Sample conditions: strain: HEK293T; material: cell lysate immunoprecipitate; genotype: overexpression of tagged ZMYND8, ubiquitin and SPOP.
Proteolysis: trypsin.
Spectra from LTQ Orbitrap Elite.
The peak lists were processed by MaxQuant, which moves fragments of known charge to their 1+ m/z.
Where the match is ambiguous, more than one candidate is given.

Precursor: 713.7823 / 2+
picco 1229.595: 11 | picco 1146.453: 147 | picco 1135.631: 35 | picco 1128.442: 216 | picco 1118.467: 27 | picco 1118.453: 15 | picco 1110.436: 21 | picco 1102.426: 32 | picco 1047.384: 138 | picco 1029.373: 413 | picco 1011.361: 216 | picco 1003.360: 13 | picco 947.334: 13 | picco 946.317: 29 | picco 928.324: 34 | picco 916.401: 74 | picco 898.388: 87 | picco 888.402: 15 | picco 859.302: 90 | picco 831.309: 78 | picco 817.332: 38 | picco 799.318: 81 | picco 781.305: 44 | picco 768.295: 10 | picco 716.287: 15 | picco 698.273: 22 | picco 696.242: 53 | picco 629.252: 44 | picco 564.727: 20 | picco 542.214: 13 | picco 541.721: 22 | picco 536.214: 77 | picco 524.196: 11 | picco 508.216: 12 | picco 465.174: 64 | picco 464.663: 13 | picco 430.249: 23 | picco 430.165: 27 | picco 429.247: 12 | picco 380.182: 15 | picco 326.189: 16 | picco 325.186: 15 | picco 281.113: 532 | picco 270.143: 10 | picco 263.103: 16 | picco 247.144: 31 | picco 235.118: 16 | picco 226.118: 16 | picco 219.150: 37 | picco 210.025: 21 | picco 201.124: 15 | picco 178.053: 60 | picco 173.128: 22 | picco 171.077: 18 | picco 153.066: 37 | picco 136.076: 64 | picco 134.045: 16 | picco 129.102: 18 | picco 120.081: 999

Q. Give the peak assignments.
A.
y1	134.05
y2	281.11
y3	380.18
b4	465.17
b5	536.21
b6	696.24
b7	859.30
b9	1047.38
b9^2	524.20
b10	1146.45
y2-H2O	263.10
b8-H2O	928.32
b8-H2O^2	464.66
b9-H2O	1029.37
b10-H2O	1128.44
b10-H2O^2	564.73
a5	508.22
a7	831.31
a10	1118.45
internal TV-CO	173.13
internal TV	201.12
internal VF-CO	219.15
internal PH	235.12
internal VF	247.14
internal PHAC[+57.0215]Y	629.25
internal PHAC[+57.0215]YS	716.29
imm(F)	120.08
imm(Y)	136.08

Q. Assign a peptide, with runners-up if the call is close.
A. DDPHAC[+57.0215]YSTVFD
ID confidence: firm

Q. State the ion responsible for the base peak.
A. For m/z 120.081, the assignment is imm(F): the immonium ion of phenylalanine.

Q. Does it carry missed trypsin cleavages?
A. No site was missed.

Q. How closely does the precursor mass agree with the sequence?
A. The calculated m/z is 713.7826, so the error is -0.5 ppm.

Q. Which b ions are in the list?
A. b4, b5, b6, b7, b9 and b10.